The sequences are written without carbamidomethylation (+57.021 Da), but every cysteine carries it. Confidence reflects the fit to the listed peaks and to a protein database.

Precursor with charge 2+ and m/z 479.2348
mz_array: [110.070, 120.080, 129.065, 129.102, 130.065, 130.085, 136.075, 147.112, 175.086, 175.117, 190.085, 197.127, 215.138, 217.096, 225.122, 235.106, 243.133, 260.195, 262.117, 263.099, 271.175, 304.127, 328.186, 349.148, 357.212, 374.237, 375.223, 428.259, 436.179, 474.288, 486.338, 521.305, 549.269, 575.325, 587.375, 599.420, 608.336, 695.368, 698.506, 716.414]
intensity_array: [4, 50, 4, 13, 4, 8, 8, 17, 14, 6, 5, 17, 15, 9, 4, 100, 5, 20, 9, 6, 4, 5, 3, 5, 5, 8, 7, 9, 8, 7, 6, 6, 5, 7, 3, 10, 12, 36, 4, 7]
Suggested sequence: DFSSFNLK [high]
Modified residues: none | Calculated mass: 956.4603 Da | Error: -5.5 ppm | Matched intensity: 64% | Bond coverage: 6 of 7 | Precursor neutral mass: 956.455 Da | Order taken from the database: D1-F2
Ions assigned: 147.112: y(1), 260.195: y(2), 374.237: y(3), 521.305: y(4), 608.336: y(5), 695.368: y(6), 263.099: b(2), 129.102: y(1)-H2O, 130.085: y(1)-NH3, 357.212: y(3)-NH3, 235.106: a(2), 262.117: internal-FN, 349.148: internal-SFN, 436.179: internal-SSFN, 120.080: imm(F)

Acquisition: The protease used was trypsin. Instrument: Orbitrap Exploris 480 (fragmentation by HCD).